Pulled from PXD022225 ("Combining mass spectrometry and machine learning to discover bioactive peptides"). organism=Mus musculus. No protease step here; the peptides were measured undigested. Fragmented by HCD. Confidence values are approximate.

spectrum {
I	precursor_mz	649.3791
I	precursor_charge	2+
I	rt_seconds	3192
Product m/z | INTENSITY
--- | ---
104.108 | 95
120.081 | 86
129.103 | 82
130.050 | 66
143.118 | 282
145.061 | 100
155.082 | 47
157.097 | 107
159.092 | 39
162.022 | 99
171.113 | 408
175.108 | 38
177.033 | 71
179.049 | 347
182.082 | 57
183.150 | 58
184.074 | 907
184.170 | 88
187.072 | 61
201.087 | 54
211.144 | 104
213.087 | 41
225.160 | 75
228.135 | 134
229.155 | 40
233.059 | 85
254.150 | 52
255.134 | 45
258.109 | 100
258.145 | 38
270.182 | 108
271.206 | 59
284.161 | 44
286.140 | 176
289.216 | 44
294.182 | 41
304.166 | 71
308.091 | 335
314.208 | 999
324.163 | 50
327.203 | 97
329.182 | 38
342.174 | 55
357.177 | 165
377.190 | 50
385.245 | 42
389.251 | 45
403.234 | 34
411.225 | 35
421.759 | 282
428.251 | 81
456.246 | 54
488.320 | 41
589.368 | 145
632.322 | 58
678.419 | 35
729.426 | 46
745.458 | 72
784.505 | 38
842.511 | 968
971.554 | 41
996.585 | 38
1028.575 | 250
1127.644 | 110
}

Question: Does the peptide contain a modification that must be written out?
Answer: Modifications to report: none.

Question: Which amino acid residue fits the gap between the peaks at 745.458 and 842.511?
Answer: Peak-to-peak difference 97.053; matches proline (P), residue mass 97.053.

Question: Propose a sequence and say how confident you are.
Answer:
1. AVVGEPGVTVTRL (confidence 99%)

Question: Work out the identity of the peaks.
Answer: a2 at 143.118, b2 at 171.113, int PGV at 254.150, int GVT at 258.145, b3 at 270.182, int VGE at 286.140, b4 at 327.203, y3 at 389.251, y8 2+ at 421.759, a5 at 428.251, b5 at 456.246, y4 at 488.320, y5 at 589.368, y7 at 745.458, y8 at 842.511, y9 at 971.554, y10 at 1028.575, y11 at 1127.644

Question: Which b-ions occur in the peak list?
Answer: b2, b3, b4 and b5.

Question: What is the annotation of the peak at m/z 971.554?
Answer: The ion observed at m/z 971.554 is y9. It represents the last 9 residues (EPGVTVTRL), charge 1+.

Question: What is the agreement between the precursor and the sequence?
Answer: +2.7 ppm, based on a calculated m/z of 649.3774.